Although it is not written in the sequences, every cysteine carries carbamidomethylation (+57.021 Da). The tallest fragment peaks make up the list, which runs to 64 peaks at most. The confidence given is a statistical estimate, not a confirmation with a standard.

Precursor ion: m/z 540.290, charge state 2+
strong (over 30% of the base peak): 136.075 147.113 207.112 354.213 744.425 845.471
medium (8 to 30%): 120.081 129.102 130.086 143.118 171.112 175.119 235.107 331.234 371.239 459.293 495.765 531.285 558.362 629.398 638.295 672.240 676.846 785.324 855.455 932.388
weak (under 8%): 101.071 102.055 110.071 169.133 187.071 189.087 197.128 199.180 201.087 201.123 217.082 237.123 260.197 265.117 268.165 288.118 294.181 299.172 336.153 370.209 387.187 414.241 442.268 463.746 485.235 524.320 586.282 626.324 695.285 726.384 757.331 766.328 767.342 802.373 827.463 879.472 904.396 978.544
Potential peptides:
  AYTDAVQAIK [very high]
Elemental formula: C48H78N12O16 | Monoisotopic mass: 1078.5659 Da | Bond coverage: 8 of 9 | Precursor neutral mass: 1078.565 Da
Labelled peaks: 101.071 [immonium Q] | 129.102 [y1-H2O] | 130.086 [y1-NH3] | 136.075 [immonium Y] | 143.118 [internal AV-CO] | 147.113 [y1] | 171.112 [internal AV] | 187.071 [internal DA] | 189.087 [internal TD-CO] | 207.112 [a2] | 217.082 [internal TD] | 235.107 [b2] | 237.123 [internal YT-CO] | 260.197 [y2] | 265.117 [internal YT] | 288.118 [internal TDA] | 299.172 [internal AVQ] | 331.234 [y3] | 336.153 [b3] | 370.209 [internal AVQA] | 387.187 [internal TDAV] | 442.268 [y4-NH3] | 459.293 [y4] | 495.765 [y9-H2O²⁺] | 531.285 [p-H2O²⁺] | 558.362 [y5] | 629.398 [y6] | 744.425 [y7] | 802.373 [b8-H2O] | 827.463 [y8-H2O] | 845.471 [y8]

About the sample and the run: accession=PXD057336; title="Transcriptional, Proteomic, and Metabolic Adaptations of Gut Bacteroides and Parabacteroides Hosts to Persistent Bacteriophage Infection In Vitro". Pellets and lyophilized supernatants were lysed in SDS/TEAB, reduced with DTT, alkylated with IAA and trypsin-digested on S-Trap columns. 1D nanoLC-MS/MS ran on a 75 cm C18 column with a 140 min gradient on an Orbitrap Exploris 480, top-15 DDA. Proteins were cut into peptides with trypsin. Spectra were acquired by HCD fragmentation; the instrument was Orbitrap Exploris 480.